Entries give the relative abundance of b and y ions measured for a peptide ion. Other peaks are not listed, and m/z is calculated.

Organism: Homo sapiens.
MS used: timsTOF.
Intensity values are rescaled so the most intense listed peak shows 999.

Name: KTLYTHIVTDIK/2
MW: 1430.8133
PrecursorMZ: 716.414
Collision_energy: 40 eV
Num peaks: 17
260.197 296 y2
343.234 158 b3
476.271 400 y4
506.297 165 b4
575.340 427 y5
607.345 351 b5
688.424 999 y6
744.404 331 b6
825.483 351 y7
857.488 255 b7
926.531 407 y8
956.556 289 b8
1057.604 186 b9
1089.594 262 y9
1172.631 317 b10
1202.678 62 y10
1285.715 606 b11

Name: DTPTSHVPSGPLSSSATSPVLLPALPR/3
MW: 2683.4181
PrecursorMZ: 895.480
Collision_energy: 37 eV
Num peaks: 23
385.256 294 y3
488.321 339 y9^2
531.837 567 y10^2
538.754 322 b11^2
553.346 791 y5
595.296 45 b12^2
666.430 236 y6
682.328 314 b14^2
704.912 130 y14^2
725.844 391 b15^2
738.342 412 b7
748.428 196 y15^2
811.886 440 b17^2
855.402 457 b18^2
953.463 273 b20^2
975.635 999 y9
979.448 130 b10
1062.667 241 y10
1066.547 326 b22^2
1076.501 253 b11
1135.629 41 y23^2
1150.592 224 b24^2
1163.715 82 y11

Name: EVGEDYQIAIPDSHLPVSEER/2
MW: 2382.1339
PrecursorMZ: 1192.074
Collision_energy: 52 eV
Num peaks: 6
304.162 879 y2
716.357 602 y6
821.331 108 b7
934.415 831 b8
1005.452 566 b9
1118.536 999 b10

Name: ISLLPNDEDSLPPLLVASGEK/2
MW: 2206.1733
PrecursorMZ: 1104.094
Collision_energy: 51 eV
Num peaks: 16
314.207 999 b3
427.292 251 b4
491.246 502 y5
524.344 474 b5
590.314 346 y6
703.398 407 y7
753.414 206 b7
882.457 206 b8
913.535 368 y9
997.484 452 b9
1010.588 547 y10
1197.600 240 b11
1210.704 435 y12
1325.731 268 y13
1454.774 246 y14
1617.873 117 b15